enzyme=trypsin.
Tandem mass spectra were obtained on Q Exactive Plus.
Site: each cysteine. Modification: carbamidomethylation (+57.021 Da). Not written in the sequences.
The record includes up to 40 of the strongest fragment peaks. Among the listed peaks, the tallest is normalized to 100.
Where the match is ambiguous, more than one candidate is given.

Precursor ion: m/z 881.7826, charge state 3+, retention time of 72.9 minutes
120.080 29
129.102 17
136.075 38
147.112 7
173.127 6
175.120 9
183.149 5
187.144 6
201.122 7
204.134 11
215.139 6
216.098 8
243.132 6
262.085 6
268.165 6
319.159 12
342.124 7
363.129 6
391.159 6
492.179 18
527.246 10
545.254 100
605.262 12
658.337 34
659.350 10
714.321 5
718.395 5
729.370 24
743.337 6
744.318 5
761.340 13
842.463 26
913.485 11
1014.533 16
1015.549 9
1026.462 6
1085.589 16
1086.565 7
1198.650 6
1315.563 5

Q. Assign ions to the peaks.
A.
147.112: y1+
204.134: y2+
319.159: y3+
545.254: y5+
658.337: y6+
729.370: y7+
842.463: y8+
913.485: y9+
1014.533: y10+
1085.589: y11+
1198.650: y12+
216.098: b2+
363.129: b3+
492.179: b4+
605.262: b5+
761.340: b7+
129.102: y1-H2O+
527.246: y5-H2O+
743.337: b7-H2O+
744.318: b7-NH3+
1315.563: b12-NH3+
173.127: int. SL-CO
201.122: int. SL
215.139: int. EI-CO
243.132: int. EI
136.075: imm. Y

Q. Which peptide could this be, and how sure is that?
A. NTM(+15.99)EIGVYTGYSLLATALALPEDGK
Confidence in the match: 0.99

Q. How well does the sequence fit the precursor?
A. m/z calculated: 881.7789. Resulting error: +4.2 ppm.

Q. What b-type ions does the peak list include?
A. b2, b3, b4, b5 and b7.

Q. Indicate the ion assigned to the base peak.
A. The peak at m/z 545.254 belongs to y5+, i.e. the last 5 residues (PEDGK), charge 1+.

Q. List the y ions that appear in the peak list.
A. y1, y2, y3, y5, y6, y7, y8, y9, y10, y11 and y12.